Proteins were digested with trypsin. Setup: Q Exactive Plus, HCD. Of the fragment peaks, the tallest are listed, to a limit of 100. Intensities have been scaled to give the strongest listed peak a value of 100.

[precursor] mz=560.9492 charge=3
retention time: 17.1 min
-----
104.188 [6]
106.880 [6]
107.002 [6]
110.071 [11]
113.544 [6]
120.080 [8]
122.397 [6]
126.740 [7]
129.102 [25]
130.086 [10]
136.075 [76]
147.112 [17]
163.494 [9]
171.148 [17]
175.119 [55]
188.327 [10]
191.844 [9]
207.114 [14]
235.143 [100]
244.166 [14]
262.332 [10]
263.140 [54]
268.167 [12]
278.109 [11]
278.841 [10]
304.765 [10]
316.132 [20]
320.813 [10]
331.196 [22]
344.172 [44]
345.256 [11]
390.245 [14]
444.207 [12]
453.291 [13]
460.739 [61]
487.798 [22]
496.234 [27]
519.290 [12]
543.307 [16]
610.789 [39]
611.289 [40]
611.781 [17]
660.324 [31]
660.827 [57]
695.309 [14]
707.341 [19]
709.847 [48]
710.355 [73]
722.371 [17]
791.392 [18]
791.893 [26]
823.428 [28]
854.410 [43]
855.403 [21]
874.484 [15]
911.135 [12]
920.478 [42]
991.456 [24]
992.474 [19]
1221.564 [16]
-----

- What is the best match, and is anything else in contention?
    VYVVGTAHFSDDSKR (near certain)

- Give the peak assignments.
    110.071 immonium H
  120.080 immonium F
  136.075 immonium Y
  175.119 y1+
  235.143 a2+
  263.140 b2+
  390.245 y3+
  496.234 y8++
  610.789 y11++
  611.289 y11++ iso1
  660.324 y12++
  707.341 y6+
  709.847 y13++
  791.392 y14++
  791.893 y14++ iso1
  854.410 y7+
  991.456 y8+

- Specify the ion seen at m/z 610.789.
  The peak at m/z 610.789 belongs to y11++, i.e. the last 11 residues (GTAHFSDDSKR), charge 2+.